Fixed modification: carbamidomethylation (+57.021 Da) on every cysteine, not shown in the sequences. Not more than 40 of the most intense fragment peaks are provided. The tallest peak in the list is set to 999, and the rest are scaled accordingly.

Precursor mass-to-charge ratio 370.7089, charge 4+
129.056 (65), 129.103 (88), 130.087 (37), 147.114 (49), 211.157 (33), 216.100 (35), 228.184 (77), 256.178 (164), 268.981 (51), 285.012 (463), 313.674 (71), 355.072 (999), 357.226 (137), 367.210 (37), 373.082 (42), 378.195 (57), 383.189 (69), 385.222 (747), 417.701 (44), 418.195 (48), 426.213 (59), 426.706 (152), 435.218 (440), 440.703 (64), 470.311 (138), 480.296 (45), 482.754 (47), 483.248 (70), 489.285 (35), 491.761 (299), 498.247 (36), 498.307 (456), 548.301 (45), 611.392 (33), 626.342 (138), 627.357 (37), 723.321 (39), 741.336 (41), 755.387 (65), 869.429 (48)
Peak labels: 147.114 y1+, 489.285 y4+, 626.342 y5+, 313.674 y5++, 755.387 y6+, 378.195 y6++, 869.429 y7+, 435.218 y7++, 491.761 y8++, 548.301 y9++, 256.178 b2+, 385.222 b3+, 498.307 b4+, 611.392 b5+, 129.103 y1-H2O+, 130.087 y1-NH3+, 426.213 y7-H2O++, 426.706 y7-NH3++, 482.754 y8-H2O++, 483.248 y8-NH3++, 367.210 b3-H2O+, 480.296 b4-H2O+, 228.184 a2+, 357.226 a3+, 470.311 a4+
Likeliest peptide: RVEILNEHRGEK (almost certain, 99%)
Modified residues: none | Elemental formula: C62H106N22O20 | Calculated mass: 1478.7954 Da | Share of listed intensity explained: 63% | Source protein: Structural maintenance of chromosomes protein 4 (SMC4, Q9NTJ3) | Location: 273-284 | Measured neutral mass: 1478.806 Da

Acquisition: Species: Homo sapiens. The peptides result from digestion with trypsin. The technique used to fragment the peptides was HCD.